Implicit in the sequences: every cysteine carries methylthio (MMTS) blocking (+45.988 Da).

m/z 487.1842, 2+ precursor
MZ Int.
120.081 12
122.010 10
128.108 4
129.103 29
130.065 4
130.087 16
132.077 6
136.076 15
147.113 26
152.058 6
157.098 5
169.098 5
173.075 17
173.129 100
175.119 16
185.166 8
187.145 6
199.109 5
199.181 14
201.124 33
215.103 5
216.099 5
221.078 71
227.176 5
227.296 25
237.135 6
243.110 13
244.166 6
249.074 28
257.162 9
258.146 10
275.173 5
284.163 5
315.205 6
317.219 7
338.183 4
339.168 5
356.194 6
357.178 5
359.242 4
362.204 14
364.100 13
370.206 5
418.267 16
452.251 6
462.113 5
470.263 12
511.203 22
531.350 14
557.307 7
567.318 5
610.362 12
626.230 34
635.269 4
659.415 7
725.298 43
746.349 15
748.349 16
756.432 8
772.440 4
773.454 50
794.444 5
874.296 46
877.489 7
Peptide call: VCVDCSQK
Estimated confidence: very strong, 99%
Modifications: only the fixed ones | Molecular formula: C36H64N10O13S4 | Theoretical neutral mass: 972.3537 Da | Explained intensity: 39% | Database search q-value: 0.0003
Annotation: {"221.078": "a2", "874.296": "y7", "725.298": "y6", "626.230": "y5", "129.103": "y1-H2O", "249.074": "b2", "147.113": "y1", "511.203": "y4", "130.087": "y1-NH3", "362.204": "y3", "364.100": "int CVD", "258.146": "y2-NH3", "257.162": "y2-H2O", "275.173": "y2"}

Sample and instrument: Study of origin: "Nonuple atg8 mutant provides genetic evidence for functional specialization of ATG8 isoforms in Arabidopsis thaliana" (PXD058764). The sample was prepared from Arabidopsis thaliana. The sample: strain: Col-0; material: seedlings, 7-day-old; extract: streptavidin pull-down of biotinylated proteins, on-bead trypsin digest. The digesting enzyme was trypsin. Mass spectrometer Orbitrap Exploris 480, fragmentation HCD.